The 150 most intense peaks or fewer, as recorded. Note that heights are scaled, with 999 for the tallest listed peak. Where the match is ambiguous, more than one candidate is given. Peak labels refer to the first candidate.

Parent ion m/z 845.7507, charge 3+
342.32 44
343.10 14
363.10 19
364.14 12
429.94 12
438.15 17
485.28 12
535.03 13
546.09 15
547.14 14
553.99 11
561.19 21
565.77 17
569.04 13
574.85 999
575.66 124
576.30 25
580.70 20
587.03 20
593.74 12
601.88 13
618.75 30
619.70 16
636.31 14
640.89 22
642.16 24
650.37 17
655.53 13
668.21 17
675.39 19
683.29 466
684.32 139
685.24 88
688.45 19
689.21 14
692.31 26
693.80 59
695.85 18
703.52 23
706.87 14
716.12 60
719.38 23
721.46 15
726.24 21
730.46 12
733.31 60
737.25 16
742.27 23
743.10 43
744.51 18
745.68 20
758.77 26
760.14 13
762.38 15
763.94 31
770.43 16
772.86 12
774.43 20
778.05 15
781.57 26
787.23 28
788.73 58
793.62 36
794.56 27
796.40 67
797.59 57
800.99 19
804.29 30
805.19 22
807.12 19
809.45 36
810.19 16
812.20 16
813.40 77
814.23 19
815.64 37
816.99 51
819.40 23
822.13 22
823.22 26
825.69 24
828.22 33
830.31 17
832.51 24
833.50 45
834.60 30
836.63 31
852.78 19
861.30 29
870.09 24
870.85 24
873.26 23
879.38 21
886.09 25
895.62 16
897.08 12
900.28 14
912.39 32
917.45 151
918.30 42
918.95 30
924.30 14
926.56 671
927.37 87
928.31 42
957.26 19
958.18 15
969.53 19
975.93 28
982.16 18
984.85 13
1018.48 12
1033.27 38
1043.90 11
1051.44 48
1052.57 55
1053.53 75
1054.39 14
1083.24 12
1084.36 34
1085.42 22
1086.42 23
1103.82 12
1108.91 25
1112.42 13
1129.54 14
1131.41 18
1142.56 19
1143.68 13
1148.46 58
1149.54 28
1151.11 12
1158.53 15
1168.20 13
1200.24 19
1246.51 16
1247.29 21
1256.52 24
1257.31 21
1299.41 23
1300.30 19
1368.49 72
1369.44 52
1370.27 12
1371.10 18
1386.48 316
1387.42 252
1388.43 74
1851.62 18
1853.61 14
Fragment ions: 683.29 is y7 | 796.40 is y8 +L | 1051.44 is y11 +PSA | 1148.46 is y12 +P | 574.85 is y12^2 | 726.24 is b8 | 1299.41 is b13 | 1386.48 is b14 +S | 693.80 is b14^2 | 742.27 is b15^2 +P | 926.56 is b19^2 | 1368.49 is b14-H2O | 917.45 is b19-H2O^2 | 684.32 is y7+i | 1149.54 is y12+i | 1300.30 is b13+i | 1387.42 is b14+i
Best candidate: EAGTAPAKEEDEASPPSALPPGLGSR isolated at M+1 [weak, 40%]; another sequence or form [weak, 60%]

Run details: Digestion protease: trypsin. Precursor fragmentation: CID. Fragment m/z values are accurate only to about 0.5.